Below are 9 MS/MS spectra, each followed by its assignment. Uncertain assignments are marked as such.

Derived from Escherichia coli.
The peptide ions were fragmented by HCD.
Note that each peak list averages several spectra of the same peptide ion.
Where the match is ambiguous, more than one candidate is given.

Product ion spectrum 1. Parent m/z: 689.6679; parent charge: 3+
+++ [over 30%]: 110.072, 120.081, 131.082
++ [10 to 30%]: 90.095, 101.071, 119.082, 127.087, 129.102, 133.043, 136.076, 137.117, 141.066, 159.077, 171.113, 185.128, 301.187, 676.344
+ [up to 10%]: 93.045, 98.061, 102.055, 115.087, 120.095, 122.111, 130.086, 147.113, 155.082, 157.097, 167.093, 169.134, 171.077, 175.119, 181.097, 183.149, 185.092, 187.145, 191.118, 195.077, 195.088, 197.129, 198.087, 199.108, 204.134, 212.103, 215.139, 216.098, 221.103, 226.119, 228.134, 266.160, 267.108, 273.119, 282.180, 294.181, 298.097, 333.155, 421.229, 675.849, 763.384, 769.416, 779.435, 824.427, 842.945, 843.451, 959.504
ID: SAGGAFAS[+27.9949]INR[+27.9949]PVS[+27.9949]GPTHEK
Probability correct: 35%
Close rivals: SAGGAFAS[+27.9949]INR[+27.9949]PVSGPT[+27.9949]HEK (confidence 10%); SAGGAFASINR[+27.9949]PVS[+27.9949]GPT[+27.9949]HEK (confidence 10%)
Ions assigned for the leading candidate: 102.055 [imm E], 110.072 [imm H], 120.081 [imm F], 129.102 [y1-18], 130.086 [y1-17], 131.082 [a2], 141.066 [b2-18], 147.113 [y1], 159.077 [b2], 198.087 [b3-18], 216.098 [b3], 273.119 [b4], 333.155 [GGAF internal]

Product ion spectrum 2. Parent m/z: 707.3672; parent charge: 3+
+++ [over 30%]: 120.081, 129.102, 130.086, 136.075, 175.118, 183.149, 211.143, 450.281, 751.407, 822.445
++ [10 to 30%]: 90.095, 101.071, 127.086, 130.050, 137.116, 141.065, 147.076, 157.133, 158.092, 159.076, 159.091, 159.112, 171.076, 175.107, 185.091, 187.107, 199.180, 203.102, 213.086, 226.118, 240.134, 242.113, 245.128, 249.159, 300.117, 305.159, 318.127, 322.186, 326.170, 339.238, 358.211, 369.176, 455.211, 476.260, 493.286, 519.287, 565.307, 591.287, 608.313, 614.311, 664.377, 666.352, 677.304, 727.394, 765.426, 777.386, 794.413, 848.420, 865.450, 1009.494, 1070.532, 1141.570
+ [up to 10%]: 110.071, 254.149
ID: TTDPLK[+43.9898]ALDDAIASVDKFR
Probability correct: 99%
Bond coverage: 9 of 18 | Organism: Escherichia coli | Residues whose order the peaks leave open: P4-I12
Ions assigned: 120.081 [imm F], 158.092 [y1-17], 175.107 [a2], 175.118 [y1], 185.091 [b2-18], 203.102 [b2], 300.117 [b3-18], 305.159 [y2-17], 318.127 [b3], 322.186 [y2], 326.170 [DPL internal], 450.281 [y3], 565.307 [y4], 664.377 [y5], 666.352 [y12-18(2+)], 751.407 [y6], 822.445 [y7]

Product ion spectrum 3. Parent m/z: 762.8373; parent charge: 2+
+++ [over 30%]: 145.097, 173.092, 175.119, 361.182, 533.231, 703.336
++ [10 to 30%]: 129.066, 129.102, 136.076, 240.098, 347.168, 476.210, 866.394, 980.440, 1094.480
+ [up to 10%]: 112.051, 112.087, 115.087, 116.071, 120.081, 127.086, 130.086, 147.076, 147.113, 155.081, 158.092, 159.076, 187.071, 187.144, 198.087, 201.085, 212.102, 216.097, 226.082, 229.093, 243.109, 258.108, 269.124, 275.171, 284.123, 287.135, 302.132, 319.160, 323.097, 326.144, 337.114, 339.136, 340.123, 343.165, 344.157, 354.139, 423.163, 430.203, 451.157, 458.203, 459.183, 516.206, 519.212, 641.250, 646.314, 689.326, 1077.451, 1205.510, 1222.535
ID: TAEQNNYGIGN[+15.9949]GDR
Probability correct: 90%
Bond coverage: 4 of 13 | Residues whose order the peaks leave open: T1-A2, Q4-N11, G12-D13
Ions assigned: 112.087 [imm R-17], 136.076 [imm Y], 145.097 [a2], 155.081 [b2-18], 158.092 [y1-17], 173.092 [b2], 175.119 [y1], 284.123 [b3-18], 302.132 [b3], 344.157 [y7-17(2+)], 347.168 [y3], 641.250 [b6-17]

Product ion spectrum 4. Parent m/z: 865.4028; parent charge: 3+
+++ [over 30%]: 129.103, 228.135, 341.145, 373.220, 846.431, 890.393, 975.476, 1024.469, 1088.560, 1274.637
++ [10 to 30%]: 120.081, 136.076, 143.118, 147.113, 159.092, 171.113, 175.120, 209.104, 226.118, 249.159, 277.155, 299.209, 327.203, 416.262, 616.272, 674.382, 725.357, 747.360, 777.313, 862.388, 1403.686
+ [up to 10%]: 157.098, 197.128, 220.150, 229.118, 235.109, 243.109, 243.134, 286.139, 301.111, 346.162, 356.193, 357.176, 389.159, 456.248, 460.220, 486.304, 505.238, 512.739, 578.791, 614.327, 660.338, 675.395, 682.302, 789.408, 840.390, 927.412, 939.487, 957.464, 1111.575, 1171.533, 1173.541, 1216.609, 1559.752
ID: AHHMDANLPQ[+0.9840]DFQILDSEDQLR
Probability correct: 95%
Close rivals: AHHMDANLPQDFQ[+0.9840]ILDSEDQLR (confidence 5%)
Bond coverage: 12 of 21 | Organism: Escherichia coli | Residues whose order the peaks leave open: A1-H2, M4-N7, P9-F12, E18-D19, Q20-L21
Ions assigned for the leading candidate: 120.081 [imm F], 175.120 [y1], 209.104 [b2], 301.111 [DAN internal], 346.162 [b3], 357.176 [DQL internal], 389.159 [b7(2+)], 416.262 [y3], 660.338 [y5], 747.360 [y6], 777.313 [b7], 862.388 [y7], 890.393 [b8], 957.464 [y8-18], 975.476 [y8], 1088.560 [y9], 1216.609 [y10]

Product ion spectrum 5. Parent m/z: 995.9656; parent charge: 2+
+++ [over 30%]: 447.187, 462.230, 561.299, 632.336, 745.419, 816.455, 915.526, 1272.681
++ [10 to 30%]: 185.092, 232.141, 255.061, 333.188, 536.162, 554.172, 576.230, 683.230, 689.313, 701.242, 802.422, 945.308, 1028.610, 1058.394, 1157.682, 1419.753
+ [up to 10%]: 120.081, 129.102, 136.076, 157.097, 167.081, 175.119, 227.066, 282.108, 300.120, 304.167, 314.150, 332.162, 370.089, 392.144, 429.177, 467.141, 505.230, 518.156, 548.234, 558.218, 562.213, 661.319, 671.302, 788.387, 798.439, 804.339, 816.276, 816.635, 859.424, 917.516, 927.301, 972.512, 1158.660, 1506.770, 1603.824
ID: [+42.0106]-DDDPSFDELVALAVETGR
Probability correct: 99%
Bond coverage: 14 of 17 | Organism: Escherichia coli | Residues whose order the peaks leave open: D1-D3, D7-E8
Ions assigned: 120.081 [imm F], 157.097 [PS-28 internal], 167.081 [PS-18 internal], 175.119 [y1], 185.092 [PS internal], 232.141 [y2], 255.061 [b2-18], 282.108 [DPS-18 internal], 300.120 [DPS internal], 314.150 [PSF-18 internal], 332.162 [PSF internal], 333.188 [y3], 370.089 [b3-18], 392.144 [FDE internal], 447.187 [DPSF internal], 462.230 [y4], 467.141 [b4-18], 505.230 [FDEL internal], 554.172 [b5-18], 561.299 [y5], 576.230 [PSFDE internal], 632.336 [y6], 689.313 [PSFDEL internal], 701.242 [b6-18], 745.419 [y7], 798.439 [y8-18], 802.422 [y15(2+)], 816.276 [b7-18], 816.455 [y8], 915.526 [y9], 945.308 [b8-18], 1028.610 [y10], 1058.394 [b9-18], 1272.681 [y12], 1419.753 [y13], 1506.770 [y14], 1603.824 [y15]

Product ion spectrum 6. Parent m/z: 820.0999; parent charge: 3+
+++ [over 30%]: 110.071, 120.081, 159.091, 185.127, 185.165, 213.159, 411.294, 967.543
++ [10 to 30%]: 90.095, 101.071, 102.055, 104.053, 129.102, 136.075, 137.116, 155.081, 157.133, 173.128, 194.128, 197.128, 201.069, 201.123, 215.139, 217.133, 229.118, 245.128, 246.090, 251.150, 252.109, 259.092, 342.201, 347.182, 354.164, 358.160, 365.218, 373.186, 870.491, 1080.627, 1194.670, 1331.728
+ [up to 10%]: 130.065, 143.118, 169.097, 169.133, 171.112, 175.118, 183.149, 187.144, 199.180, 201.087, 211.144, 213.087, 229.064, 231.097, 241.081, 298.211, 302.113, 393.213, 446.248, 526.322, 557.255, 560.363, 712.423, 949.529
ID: VLEELEDWLHNLPGTSVDILR[+10.0083]
Probability correct: 99%
Bond coverage: 12 of 20 | Organism: Escherichia coli | Residues whose order the peaks leave open: V1-L2, E4-L9, G14-T15, S16-V17
Ions assigned: 102.055 [imm E], 110.071 [imm H], 155.081 [PG internal], 159.091 [imm W], 183.149 [LP-28 internal], 185.127 [y1], 185.165 [a2], 201.123 [DI-28 internal], 211.144 [LP internal], 213.159 [b2], 229.118 [DI internal], 231.097 [EE-28 internal], 241.081 [EE-18 internal], 251.150 [LH internal], 252.109 [HN internal], 259.092 [EE internal], 298.211 [y2], 302.113 [DW internal], 342.201 [b3], 358.160 [LED internal], 411.294 [y3], 526.322 [y4], 557.255 [PGTSVD internal], 712.423 [y6], 870.491 [y8], 949.529 [y9-18], 967.543 [y9], 1080.627 [y10], 1194.670 [y11], 1331.728 [y12]

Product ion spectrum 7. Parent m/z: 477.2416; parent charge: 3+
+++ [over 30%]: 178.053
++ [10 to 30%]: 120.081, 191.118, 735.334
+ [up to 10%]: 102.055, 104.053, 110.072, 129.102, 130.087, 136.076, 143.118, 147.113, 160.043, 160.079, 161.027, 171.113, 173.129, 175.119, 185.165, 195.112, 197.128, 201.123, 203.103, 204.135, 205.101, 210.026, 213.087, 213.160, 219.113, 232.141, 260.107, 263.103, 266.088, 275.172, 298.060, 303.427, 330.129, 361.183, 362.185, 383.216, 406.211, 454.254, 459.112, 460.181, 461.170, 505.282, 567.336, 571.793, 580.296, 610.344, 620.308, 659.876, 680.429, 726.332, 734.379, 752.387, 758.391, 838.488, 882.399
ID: MTQ[+0.9840]TESAILAHAR
Probability correct: 90%
Bond coverage: 6 of 12 | Residues whose order the peaks leave open: M1-E5, S6-A7, H11-A12
Ions assigned: 102.055 [imm E], 104.053 [imm M], 110.072 [imm H], 175.119 [y1], 205.101 [a2], 383.216 [y3], 454.254 [y4], 567.336 [y5], 680.429 [y6], 838.488 [y8]

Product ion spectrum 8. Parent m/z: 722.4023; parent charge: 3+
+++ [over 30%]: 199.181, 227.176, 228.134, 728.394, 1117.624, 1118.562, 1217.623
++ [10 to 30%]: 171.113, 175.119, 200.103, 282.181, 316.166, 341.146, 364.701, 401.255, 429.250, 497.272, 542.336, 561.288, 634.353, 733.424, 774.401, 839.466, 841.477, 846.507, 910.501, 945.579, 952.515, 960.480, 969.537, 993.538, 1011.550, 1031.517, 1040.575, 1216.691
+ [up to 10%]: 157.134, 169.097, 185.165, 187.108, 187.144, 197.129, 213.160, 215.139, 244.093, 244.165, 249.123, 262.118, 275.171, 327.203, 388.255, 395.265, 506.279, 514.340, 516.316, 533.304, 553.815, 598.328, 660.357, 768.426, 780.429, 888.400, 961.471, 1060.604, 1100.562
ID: AVNDGK[+71.0371]LAATIAQLPDQIGAK
Probability correct: 90%
Bond coverage: 8 of 20 | Organism: Escherichia coli | Residues whose order the peaks leave open: A1-V2, N3-I11, P15-D16, G19-K21
Ions assigned: 171.113 [b2], 275.171 [y3], 341.146 [PDQ internal], 364.701 [y7(2+)], 388.255 [y4], 516.316 [y5], 728.394 [y7], 841.477 [y8], 952.515 [y9-17], 969.537 [y9], 1040.575 [y10]

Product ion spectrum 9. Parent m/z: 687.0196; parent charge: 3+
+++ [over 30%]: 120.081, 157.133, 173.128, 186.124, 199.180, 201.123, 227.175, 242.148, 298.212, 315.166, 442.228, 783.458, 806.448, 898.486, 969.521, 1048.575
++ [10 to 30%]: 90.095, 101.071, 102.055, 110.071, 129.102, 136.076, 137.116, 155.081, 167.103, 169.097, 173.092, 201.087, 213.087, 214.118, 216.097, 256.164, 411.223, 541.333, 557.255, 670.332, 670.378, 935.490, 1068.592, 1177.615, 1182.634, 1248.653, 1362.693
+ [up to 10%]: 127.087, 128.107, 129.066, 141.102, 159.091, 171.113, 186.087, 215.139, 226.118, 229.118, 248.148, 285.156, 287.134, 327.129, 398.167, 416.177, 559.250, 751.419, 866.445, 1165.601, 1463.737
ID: ILALAETN[+0.9840]AELEK[+0.9840]LDAEGR[+0.9840]
Probability correct: 60%
Ions assigned: 102.055 [imm E], 199.180 [a2], 216.097 [y2-17], 227.175 [b2], 298.212 [b3], 416.177 [y4-17], 898.486 [b9]